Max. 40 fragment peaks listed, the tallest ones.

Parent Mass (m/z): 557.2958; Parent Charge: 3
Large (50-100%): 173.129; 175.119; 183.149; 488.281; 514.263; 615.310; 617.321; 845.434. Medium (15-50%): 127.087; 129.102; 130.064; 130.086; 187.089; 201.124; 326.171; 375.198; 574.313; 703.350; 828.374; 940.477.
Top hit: LREDTPIDLEIAER
Match probability: 99%
Modified residues: none | Chemical formula: C71H120N20O26 | Monoisotopic mass: 1668.8683 Da | Error: -1.6 ppm | Intensity explained: 67%
Peak assignments: b2-NH3(2+) = 127.087, y1 = 175.119, internal PID = 326.171, y3 = 375.198, y4 = 488.281, b4 = 514.263, b5 = 615.310, y5 = 617.321, y7 = 845.434, b8 = 940.477

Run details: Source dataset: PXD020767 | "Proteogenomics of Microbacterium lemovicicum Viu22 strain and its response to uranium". The material is from Microbacterium sp. LEw-1055. Shotgun proteomics of the bacterium Microbacterium lemovicicum Viu22 exposed to 10 µM uranyl nitrate versus an untreated control, sampled at 30 min, 4 h and 24 h. Proteins were identified against a database derived from the strain's complete genome. Conditions of this sample: strain: Viu22. Protein digestion was performed with trypsin. Source instrument: Q Exactive HF.